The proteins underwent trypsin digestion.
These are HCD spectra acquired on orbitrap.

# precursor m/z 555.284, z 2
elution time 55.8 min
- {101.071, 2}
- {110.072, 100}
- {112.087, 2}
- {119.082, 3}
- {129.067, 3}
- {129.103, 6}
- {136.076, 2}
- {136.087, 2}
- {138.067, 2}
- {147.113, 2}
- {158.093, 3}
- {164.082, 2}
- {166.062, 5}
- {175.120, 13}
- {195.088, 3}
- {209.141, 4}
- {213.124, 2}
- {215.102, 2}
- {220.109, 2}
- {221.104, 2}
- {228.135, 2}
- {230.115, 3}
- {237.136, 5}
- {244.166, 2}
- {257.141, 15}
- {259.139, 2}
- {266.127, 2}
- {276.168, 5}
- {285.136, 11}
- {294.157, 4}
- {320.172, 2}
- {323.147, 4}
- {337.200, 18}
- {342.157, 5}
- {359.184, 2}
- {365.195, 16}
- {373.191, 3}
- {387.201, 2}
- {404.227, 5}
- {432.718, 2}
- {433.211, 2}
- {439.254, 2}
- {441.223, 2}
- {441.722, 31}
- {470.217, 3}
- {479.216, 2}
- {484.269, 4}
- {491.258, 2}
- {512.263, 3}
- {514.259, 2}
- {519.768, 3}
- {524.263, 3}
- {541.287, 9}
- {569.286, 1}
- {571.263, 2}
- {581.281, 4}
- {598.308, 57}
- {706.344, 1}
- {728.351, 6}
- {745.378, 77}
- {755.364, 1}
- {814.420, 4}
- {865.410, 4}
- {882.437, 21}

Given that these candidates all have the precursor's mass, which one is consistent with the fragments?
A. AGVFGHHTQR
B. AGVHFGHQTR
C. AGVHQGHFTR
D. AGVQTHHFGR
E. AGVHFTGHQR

(B)

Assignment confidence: very strong
Annotation:
a2: 101.071
imm H: 110.072
imm R-NH3: 112.087
b2: 129.067
y1-NH3: 158.093
y1: 175.120
int GH: 195.088
int VH-CO: 209.141
b3: 228.135
int QT: 230.115
int VH: 237.136
int HF-CO: 257.141
y2-NH3: 259.139
int HQ: 266.127
y2: 276.168
int HF: 285.136
int GVH: 294.157
int GHQ: 323.147
a4: 337.200
int HFG: 342.157
b4: 365.195
y6^2: 373.191
y3-NH3: 387.201
y3: 404.227
y7-H2O^2: 432.718
y7-NH3^2: 433.211
int GVHF: 441.223
y7^2: 441.722
int FGHQ: 470.217
int HFGH: 479.216
a5: 484.269
y8^2: 491.258
b5: 512.263
y9^2: 519.768
y4-NH3: 524.263
y4: 541.287
b6: 569.286
y5-NH3: 581.281
y5: 598.308
b7: 706.344
y6-NH3: 728.351
y6: 745.378
y7-NH3: 865.410
y7: 882.437